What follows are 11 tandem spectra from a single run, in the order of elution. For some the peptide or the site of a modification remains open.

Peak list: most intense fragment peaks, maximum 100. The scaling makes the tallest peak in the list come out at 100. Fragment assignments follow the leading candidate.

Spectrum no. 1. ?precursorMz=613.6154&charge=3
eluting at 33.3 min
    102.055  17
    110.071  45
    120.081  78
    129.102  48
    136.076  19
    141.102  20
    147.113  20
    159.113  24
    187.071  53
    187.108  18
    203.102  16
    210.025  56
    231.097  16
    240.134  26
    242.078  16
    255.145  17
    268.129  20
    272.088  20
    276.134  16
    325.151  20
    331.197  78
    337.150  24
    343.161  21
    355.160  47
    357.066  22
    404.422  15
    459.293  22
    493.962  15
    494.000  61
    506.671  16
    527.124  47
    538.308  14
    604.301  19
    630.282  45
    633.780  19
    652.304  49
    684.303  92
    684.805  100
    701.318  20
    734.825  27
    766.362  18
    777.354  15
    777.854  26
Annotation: {"y1 +K": 147.113, "y3 +PS": 331.197, "y4 +K": 459.293, "y11++": 633.780, "y12++ +T": 684.303, "y14++ +SV": 777.354, "b2 +EG": 187.071, "y1-H2O": 129.102, "y12-CH4SO++": 652.304, "b3-H2O": 268.129, "b4-H2O": 355.160, "a1": 102.055, "y12++ M+1": 684.805, "y14++ M+1": 777.854}
Ranked matches:
  EGVSVTEDESM[Oxidation]AEKPSK | probable, 90%
Precursor mass error: -0.4 ppm
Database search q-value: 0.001
Neutral mass: 1837.824 Da
Residues the ladder does not order: E1-G2, S4-V5, E7-E13, P15-S16

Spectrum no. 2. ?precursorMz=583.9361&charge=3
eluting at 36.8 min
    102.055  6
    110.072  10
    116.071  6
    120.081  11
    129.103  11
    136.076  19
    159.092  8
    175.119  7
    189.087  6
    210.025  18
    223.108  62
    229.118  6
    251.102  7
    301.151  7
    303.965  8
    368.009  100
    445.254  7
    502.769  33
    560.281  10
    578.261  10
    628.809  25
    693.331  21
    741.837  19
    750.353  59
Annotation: {"y1 +R": 175.119, "y7++": 445.254, "y8++ +D": 502.769, "y9++ +D": 560.281, "y10++ +H": 628.809, "y11++ +E": 693.331, "y12++ +N": 750.353, "b2 +SY": 251.102, "y12-NH3++": 741.837, "a2": 223.108, "parent-NH3+++": 578.261, "imm E": 102.055, "imm H": 110.072, "imm F": 120.081, "imm Y": 136.076}
Ranked matches:
  SYNEHDDRVSFPQR | secure, 99%
Precursor mass error: -0.1 ppm
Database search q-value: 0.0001
Neutral mass: 1748.786 Da
Residues the ladder does not order: S1-Y2, R8-Q13

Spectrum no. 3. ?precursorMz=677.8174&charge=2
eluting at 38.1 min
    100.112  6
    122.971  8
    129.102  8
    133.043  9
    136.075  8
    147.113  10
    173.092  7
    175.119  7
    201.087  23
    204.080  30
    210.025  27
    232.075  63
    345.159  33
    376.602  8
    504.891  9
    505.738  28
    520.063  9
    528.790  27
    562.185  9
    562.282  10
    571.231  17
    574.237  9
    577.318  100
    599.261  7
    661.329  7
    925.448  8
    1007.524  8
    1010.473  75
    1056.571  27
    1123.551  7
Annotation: {"y1 +K": 147.113, "y6": 661.329, "y9 +PDH": 1010.473, "y9++": 505.738, "y10 +L": 1123.551, "y10++": 562.282, "b2 +C[Carbamidomethyl]A": 232.075, "b3 +L": 345.159, "y1-H2O": 129.102, "a1": 133.043, "a2": 204.080}
Ranked matches:
  C[Carbamidomethyl]ALPDHSC[Carbamidomethyl]LGPK | probable, 90%
Precursor mass error: +2.4 ppm
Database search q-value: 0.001
Neutral mass: 1353.620 Da
Residues the ladder does not order: C1-A2, P4-H6, S7-P11

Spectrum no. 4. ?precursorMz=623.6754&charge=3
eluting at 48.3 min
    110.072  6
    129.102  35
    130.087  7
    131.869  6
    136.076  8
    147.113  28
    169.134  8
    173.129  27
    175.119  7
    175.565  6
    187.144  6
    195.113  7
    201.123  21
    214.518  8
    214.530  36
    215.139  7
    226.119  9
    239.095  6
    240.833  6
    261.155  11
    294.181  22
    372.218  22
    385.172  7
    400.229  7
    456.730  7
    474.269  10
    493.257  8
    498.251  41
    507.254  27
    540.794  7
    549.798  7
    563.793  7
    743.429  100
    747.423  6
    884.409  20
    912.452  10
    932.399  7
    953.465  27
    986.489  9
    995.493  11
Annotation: {"y1 +K": 147.113, "y7": 743.429, "y7++": 372.218, "b3 +KRD": 400.229, "b9": 912.452, "b9++": 456.730, "b10++ +T": 507.254, "b11++ +I": 563.793, "y1-H2O": 129.102, "y1-NH3": 130.087, "b10-H2O": 995.493, "b10-H2O++": 498.251, "TI-CO internal": 187.144, "TI internal": 215.139, "PSAE internal": 385.172}
Ranked matches:
  KRDPGSVGDTIPSAELVK | probable, 90%
Precursor mass error: +2.2 ppm
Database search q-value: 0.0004
Neutral mass: 1868.004 Da
Residues the ladder does not order: K1-D3, P4-D9, P12-V17

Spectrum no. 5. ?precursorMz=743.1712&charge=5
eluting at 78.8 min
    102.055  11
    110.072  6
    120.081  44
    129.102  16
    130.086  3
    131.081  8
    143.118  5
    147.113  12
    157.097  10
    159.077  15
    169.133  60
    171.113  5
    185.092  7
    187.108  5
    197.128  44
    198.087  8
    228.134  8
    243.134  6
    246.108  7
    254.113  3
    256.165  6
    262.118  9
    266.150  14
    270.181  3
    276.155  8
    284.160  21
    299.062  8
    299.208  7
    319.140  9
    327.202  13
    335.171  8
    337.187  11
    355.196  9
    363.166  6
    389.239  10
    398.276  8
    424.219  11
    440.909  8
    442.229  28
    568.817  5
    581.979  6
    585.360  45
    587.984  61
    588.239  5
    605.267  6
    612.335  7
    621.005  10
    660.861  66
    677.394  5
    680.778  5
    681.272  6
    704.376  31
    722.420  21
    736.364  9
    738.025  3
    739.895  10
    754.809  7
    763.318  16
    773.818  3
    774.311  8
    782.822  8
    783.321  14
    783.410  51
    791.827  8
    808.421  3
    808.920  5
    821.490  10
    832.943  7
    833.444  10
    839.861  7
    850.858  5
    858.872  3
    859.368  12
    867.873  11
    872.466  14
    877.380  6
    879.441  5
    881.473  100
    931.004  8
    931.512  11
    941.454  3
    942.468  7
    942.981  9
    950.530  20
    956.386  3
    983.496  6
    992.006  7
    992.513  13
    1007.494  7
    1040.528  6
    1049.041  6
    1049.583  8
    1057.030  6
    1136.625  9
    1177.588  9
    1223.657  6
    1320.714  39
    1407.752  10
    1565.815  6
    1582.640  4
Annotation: {"y1 +K": 147.113, "y2 +E": 276.155, "y3 +L": 389.239, "y5 +PV": 585.360, "y6 +H": 722.420, "y7 +V": 821.490, "y8 +E": 950.530, "y10 +SV": 1136.625, "y10++": 568.817, "y11 +S": 1223.657, "y11++": 612.335, "y12 +P": 1320.714, "y12++": 660.861, "y12+++": 440.909, "y13 +S": 1407.752, "y13++": 704.376, "y14++ +A": 739.895, "y15 +S": 1565.815, "y15++": 783.410, "y16++ +V": 832.943, "y17++ +P": 881.473, "y17+++": 587.984, "y18++ +V": 931.004, "y18+++": 621.005, "b2 +GT": 159.077, "b4 +GF": 363.166, "b6 +NQ": 605.267, "b16": 1582.640, "y1-H2O": 129.102, "y1-NH3": 130.086, "y17-H2O++": 872.466, "b3-H2O": 198.087, "b6-NH3": 588.239, "a2": 131.081, "a4": 335.171, "GL-CO internal": 143.118, "GV internal": 157.097, "VP-CO internal": 169.133, "GL internal": 171.113, "SP internal": 185.092, "VS internal": 187.108, "VP internal": 197.128, "GLG internal": 228.134, "LE internal": 243.134, "TGS internal": 246.108, "GVV internal": 256.165, "FN internal": 262.118, "PVS-H2O internal": 266.150, "LGV internal": 270.181, "PVS internal": 284.160, "GFN internal": 319.140, "GLGV internal": 327.202, "PVSA internal": 355.196, "PVSAS internal": 442.229, "imm E": 102.055, "imm H": 110.072, "imm F": 120.081, "y16++ M+1": 833.444, "y18++ M+1": 931.512}
Ranked matches:
  GTGFNQNNGTGSENFGLGVVPVSASPSSVEVHPVLEK | secure, 99%
Precursor mass error: +0.5 ppm
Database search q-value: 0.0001
Neutral mass: 3710.820 Da
Residues the ladder does not order: G1-T2, G3-F4, N5-Q6, N7-G16, L17-V19, S28-V29, P33-V34

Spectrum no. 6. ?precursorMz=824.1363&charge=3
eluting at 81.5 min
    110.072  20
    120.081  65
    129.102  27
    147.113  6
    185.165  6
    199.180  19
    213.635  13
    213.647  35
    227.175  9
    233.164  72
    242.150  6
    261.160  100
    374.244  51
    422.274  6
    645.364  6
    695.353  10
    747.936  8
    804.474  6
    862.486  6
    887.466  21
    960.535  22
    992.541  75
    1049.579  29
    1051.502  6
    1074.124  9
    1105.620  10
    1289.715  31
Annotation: {"y1 +K": 147.113, "y3 +FK": 422.274, "y11": 1289.715, "y11++": 645.364, "y15++": 887.466, "y19++": 1105.620, "b2 +FL": 261.160, "b3 +I": 374.244, "y1-H2O": 129.102, "a2": 233.164, "LI-CO internal": 199.180, "LI internal": 227.175, "PLHSLM[Oxidation] internal": 695.353, "imm H": 110.072, "imm F": 120.081}
Ranked matches:
  FLIIPLHSLM[Oxidation]PTVNQTQVFKK | probable, 90%
Precursor mass error: +2.1 ppm
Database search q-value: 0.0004
Neutral mass: 2469.387 Da
Residues the ladder does not order: F1-L2, I4-L6, H7-M10, P11-V18, F19-K20

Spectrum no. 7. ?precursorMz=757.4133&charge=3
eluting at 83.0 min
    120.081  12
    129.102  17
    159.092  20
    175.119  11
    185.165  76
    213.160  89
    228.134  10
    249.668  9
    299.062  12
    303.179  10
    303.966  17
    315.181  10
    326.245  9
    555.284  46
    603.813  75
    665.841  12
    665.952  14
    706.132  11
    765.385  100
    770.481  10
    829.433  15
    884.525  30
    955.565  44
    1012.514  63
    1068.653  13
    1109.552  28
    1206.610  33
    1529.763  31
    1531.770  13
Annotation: {"y1 +R": 175.119, "y8": 1012.514, "y9 +P": 1109.552, "y9++": 555.284, "y10 +P": 1206.610, "y10++": 603.813, "y13 +PPE": 1529.763, "y13++": 765.385, "y14++ +K": 829.433, "b2 +VL": 213.160, "b3 +L": 326.245, "a2": 185.165, "WK internal": 315.181, "imm F": 120.081, "imm W": 159.092}
Ranked matches:
  VLLTWKPPEPPPETSFIYR | probable, 90%
Precursor mass error: +1.5 ppm
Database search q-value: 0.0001
Neutral mass: 2269.218 Da
Residues the ladder does not order: V1-L2, T4-W5, P7-E9, P12-Y18
Likely interfering peptide: AGVM[Oxidation]ALANLLQIQR/2 at m/z 757.43, with b3 228.134, y2 303.179, y7 884.525, y8 955.565, y9 1068.653

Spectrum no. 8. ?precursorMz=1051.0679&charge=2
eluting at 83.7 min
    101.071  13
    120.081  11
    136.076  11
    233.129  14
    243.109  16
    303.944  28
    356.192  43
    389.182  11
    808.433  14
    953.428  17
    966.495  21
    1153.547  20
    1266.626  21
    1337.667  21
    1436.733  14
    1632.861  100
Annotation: {"y9": 953.428, "y11 +SL": 1153.547, "y12 +I": 1266.626, "y13 +A": 1337.667, "y14 +V": 1436.733, "y16 +PV": 1632.861, "b4": 356.192, "GGQ internal": 243.109, "imm Q": 101.071, "imm Y": 136.076}
Ranked matches:
  LGGQLPVVAISLSEYPSSGAR | probable, 90%
Precursor mass error: -0.1 ppm
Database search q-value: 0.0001
Neutral mass: 2100.121 Da
Residues the ladder does not order: L1-Q4, P6-V7, S11-L12, S13-R21

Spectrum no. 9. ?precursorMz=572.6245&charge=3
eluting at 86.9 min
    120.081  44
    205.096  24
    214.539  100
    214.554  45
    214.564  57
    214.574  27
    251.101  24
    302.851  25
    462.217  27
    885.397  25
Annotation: {"y4": 462.217, "y7 +M[Oxidation]IY": 885.397, "b2 +FG": 205.096, "imm F": 120.081}
Ranked matches:
  FGVVTEVVM[Oxidation]IYDAEK | uncertain, 60%
Neutral mass: 1714.852 Da

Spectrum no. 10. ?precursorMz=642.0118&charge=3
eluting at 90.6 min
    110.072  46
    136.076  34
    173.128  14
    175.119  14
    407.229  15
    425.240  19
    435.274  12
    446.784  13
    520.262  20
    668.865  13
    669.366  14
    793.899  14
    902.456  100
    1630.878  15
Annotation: {"y1 +R": 175.119, "y8": 902.456, "y9++ +H": 520.262, "y12++ +ALI": 668.865, "b4": 425.240, "b4-H2O": 407.229, "ALIH internal": 435.274, "imm H": 110.072, "imm Y": 136.076, "y12++ M+1": 669.366}
Ranked matches:
  [Gln->pyro-Glu]-QLLSYALIHPATTLEDR | probable, 90%
Precursor mass error: +1.8 ppm
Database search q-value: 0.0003
Neutral mass: 1923.014 Da
Residues the ladder does not order: Q1-S4, A6-I8, P10-D16

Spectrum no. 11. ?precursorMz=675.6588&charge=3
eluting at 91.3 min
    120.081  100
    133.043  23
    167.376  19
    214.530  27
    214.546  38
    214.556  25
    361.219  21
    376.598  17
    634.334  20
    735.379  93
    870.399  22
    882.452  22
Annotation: {"y3 +SVR": 361.219, "y5 +C[Carbamidomethyl]L": 634.334, "y6 +T": 735.379, "y7 +F": 882.452, "b7": 870.399, "imm F": 120.081, "imm C(cam)": 133.043}
Ranked matches:
  LEHVDFEC[Carbamidomethyl]LFTC[Carbamidomethyl]LSVR | probable, 90%
Precursor mass error: +2.5 ppm
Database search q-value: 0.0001
Neutral mass: 2023.955 Da
Residues the ladder does not order: L1-E7, C8-L9, C12-L13, S14-R16

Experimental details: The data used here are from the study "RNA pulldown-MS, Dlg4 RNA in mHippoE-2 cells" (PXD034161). The sample material stems from Mus musculus. Recorded for this sample: strain: mHippoE-2; material: hippocampal cell line lysate; extract: RNA pulldown, streptavidin-agarose, biotin elution. Protease for the digest: trypsin. Instrument | Q Exactive HF.